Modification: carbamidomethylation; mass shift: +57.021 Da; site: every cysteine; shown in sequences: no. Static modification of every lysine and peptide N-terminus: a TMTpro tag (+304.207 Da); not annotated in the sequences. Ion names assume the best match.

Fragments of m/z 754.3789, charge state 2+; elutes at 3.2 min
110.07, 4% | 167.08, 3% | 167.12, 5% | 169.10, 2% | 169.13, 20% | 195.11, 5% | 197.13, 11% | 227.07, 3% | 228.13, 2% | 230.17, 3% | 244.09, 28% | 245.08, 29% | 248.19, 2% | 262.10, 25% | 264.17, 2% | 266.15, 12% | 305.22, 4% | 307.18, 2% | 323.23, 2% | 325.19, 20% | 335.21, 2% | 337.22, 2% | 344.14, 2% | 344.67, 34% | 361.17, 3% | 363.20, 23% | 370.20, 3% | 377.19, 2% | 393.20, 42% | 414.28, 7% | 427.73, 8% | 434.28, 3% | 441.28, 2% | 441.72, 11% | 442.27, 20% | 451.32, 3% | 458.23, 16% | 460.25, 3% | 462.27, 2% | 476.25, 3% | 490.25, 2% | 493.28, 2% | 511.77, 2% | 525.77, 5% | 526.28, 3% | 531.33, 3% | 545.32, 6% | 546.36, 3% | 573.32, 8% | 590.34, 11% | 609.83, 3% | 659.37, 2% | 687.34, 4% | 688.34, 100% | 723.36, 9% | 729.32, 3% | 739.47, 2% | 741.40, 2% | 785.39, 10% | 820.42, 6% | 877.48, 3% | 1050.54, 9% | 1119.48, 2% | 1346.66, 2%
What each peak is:
262.10  y2 +QD
361.17  y3 +V
458.23  y4 +P
723.36  y7 +PPA
820.42  y8 +P
442.27  b1 +H
573.32  b2 +M
688.34  b3 +D
785.39  b4 +P
441.72  b5++ +P
490.25  b6++ +P
1050.54  b7 +A
525.77  b7++
244.09  y2-H2O
245.08  y2-NH3
344.14  y3-NH3
414.28  a1
167.12  int. PP-CO
169.10  int. PA
169.13  int. PV-CO
195.11  int. PP
197.13  int. PV
228.13  int. VQ
266.15  int. PPA
325.19  int. PVQ
363.20  int. PPPA
460.25  int. PPPAP
462.27  int. PPAPV
493.28  int. PAPVQ
110.07  immonium H
Proposed sequence: HMDPPPAPVQD
Match confidence: confident, 99%
Also possible: none in contention
Modified residues: only the fixed ones
Cleavages seen: 9 of 10
Taxon: Homo sapiens
Observed mass: 1506.743 Da
Order not fixed by the main ion series: Q10-D11

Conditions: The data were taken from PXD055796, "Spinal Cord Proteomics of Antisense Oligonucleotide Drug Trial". Sample from Homo sapiens. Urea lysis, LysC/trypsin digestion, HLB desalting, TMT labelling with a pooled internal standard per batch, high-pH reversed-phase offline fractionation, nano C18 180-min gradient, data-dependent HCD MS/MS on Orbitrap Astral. Recorded for this sample: run type: fraction series; material: spinal cord tissue; extract: high-pH reversed-phase peptide fraction; fraction: 43. Enzyme: trypsin. MS instrument: Orbitrap Astral | fragmentation: HCD.